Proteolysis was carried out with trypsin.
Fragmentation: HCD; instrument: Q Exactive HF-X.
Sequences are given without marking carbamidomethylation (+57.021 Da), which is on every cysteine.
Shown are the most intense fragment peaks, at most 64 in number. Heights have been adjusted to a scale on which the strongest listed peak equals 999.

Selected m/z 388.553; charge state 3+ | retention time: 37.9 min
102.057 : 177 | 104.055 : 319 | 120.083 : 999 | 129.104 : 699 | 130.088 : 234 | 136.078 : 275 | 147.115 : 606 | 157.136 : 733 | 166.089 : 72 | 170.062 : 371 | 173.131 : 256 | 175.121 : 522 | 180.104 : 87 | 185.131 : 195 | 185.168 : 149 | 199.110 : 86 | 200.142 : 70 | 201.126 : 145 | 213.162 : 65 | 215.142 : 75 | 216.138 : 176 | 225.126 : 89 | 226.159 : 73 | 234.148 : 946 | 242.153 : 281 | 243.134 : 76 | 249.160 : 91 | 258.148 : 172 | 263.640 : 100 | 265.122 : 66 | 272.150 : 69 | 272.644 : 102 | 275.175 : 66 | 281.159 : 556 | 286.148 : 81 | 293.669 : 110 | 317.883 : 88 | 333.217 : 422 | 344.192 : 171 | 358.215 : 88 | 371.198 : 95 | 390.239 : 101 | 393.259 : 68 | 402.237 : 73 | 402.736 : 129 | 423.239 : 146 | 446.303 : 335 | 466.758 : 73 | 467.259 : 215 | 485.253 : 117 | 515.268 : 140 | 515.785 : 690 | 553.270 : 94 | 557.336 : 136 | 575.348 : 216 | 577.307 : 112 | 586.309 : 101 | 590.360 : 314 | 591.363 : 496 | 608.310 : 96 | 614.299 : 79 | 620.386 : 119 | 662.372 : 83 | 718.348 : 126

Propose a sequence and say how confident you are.
PKDTFELVSK, 0.99

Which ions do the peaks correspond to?
imm(E) 102.057
imm(F) 120.083
y(1)-H2O 129.104
y(1)-NH3 130.088
y(1) 147.115
y(4)-NH3++ 215.142
y(2)-H2O 216.138
b(2) 226.159
y(2) 234.148
b(5)-H2O++ 286.148
y(3) 333.217
y(4) 446.303
y(5)-H2O 557.336
y(5) 575.348
b(6) 718.348

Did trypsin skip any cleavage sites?
Yes; the enzyme missed 1, after K2.